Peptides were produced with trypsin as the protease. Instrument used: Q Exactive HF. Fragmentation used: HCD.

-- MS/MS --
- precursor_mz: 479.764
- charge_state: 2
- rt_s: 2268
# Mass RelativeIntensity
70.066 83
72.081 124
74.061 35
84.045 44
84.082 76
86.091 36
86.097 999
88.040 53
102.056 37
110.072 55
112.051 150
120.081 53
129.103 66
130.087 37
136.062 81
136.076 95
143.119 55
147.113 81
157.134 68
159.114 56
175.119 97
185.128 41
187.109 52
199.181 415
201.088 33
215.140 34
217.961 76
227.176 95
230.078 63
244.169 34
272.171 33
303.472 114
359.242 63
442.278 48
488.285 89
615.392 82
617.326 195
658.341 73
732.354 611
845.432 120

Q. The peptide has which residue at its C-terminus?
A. Arginine, R.

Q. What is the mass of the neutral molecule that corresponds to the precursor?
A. The value is 957.513 Da, the product of (m/z − 1.00728) and 2.

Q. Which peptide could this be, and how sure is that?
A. LLDEEIAR - 95%

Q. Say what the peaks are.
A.
84.045,E-H2O immonium
86.097,L/I immonium
88.040,D immonium
102.056,E immonium
157.134,internal IA-CO
175.119,y1
185.128,internal IA
199.181,a2
227.176,b2
359.242,y3
488.285,y4
617.326,y5
732.354,y6
845.432,y7